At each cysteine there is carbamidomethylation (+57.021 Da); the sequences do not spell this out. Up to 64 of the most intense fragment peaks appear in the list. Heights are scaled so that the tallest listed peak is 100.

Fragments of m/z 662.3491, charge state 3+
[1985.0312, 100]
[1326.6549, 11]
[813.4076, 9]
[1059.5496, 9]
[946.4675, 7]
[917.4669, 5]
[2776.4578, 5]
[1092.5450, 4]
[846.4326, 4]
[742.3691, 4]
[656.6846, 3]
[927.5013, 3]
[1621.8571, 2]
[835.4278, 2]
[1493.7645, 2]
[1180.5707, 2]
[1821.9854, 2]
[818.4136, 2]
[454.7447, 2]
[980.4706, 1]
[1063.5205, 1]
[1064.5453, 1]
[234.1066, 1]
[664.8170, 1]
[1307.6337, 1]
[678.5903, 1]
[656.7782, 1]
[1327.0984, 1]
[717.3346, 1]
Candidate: YSLKPNDQILAEDK[hydroxyisobutyryl]HK - 0.85
Elemental formula: C88H141N23O29
Theoretical neutral mass: 1984.0266 Da
Bonds covered: 8 of 15
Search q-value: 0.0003
Source protein: Adenosine kinase (Adk, P55264)
Position in protein: 47-62
Observed mass: 1984.025 Da
Fragment assignments: 742.37 is y5; 813.41 is y6; 1493.76 is y12; 1621.86 is y13; 1821.99 is y15; 818.41 is b7; 946.47 is b8; 1059.55 is b9; 454.74 is y7-H2O^2+; 656.68 is precursor-NH3^3+; 1985.03 is precursor

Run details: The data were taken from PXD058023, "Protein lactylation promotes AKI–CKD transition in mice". The sample was prepared from Mus musculus. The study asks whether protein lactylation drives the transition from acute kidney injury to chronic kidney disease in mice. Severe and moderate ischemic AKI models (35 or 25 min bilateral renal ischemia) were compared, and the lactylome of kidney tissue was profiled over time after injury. Sample conditions: material: kidney. The peptides come from proteins digested with trypsin. Spectrometer: timsTOF Pro. Fragment peaks have been charge-reduced to 1+ wherever their charge could be determined.